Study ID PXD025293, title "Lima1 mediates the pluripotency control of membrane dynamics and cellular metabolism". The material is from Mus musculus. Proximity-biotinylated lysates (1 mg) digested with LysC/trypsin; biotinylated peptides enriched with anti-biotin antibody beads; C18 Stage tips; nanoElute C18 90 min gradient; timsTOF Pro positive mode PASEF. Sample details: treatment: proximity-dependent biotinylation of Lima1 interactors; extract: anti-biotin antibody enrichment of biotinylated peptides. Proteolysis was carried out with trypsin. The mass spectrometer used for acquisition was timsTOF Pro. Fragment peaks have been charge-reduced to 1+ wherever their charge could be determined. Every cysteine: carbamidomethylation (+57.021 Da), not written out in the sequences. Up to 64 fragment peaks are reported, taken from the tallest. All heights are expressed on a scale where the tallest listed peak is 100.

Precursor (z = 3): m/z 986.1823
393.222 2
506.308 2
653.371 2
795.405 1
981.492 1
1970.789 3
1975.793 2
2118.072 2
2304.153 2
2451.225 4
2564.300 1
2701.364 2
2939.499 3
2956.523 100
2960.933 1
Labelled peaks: 795.405 [y13++], 2118.072 [y18], 2304.153 [y19 +W], 2451.225 [y20 +F], 2564.300 [y21 +I], 2701.364 [y22 +H], 393.222 [b4], 506.308 [b5 +I], 653.371 [b6 +F], 2956.523 [parent]
Sequences that fit: {"AALHIFWNFPGIFGNQQQHYLDVIK": "90%"}
PTMs: none; Formula: C142H202N36O34; Monoisotopic mass: 2955.5184 Da; Matched intensity: 92%; Backbone bonds with an ion: 6 of 24; Protein: Importin-5 (Ipo5, Q8BKC5); Protein positions: 150-174; Protein's organism: Mus musculus; Cleavage: one end was not made by the enzyme